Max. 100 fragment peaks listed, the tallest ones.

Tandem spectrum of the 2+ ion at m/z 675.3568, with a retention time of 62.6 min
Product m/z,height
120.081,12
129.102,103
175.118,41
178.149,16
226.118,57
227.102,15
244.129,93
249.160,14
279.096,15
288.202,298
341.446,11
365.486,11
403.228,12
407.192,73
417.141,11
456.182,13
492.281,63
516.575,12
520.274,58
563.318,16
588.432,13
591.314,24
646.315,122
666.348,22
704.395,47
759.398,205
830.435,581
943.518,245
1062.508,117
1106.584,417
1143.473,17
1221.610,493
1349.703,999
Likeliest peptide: KDYIALNEDLR (prob. 50%); alternatively KDYLALNEDLR (prob. 50%)
The I/L forms fit the peaks equally well.
Precursor neutral mass: 1348.699 Da
Ions assigned (top candidate):
175.118: y1
226.118: b2-H2O
227.102: b2-NH3
244.129: b2
279.096: int. DY
288.202: y2
403.228: y3
407.192: b3
492.281: a4
520.274: b4
563.318: a5
591.314: b5
646.315: y5
666.348: precursor-H2O++
704.395: b6
759.398: y6
830.435: y7
943.518: y8
1062.508: b9
1106.584: y9
1221.610: y10
1349.703: precursor

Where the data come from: The origin of the sample is Homo sapiens. Recorded for this sample: strain: CD4.221 HLA-C*03:03 transfectant; material: B cell line cells; treatment: HIV-1 NL4-3 infection; extract: HLA class I-bound peptides (W6/32 immunoprecipitation). Sample preparation did not include digestion with a protease. Tandem mass spectra were obtained on Orbitrap Fusion Lumos.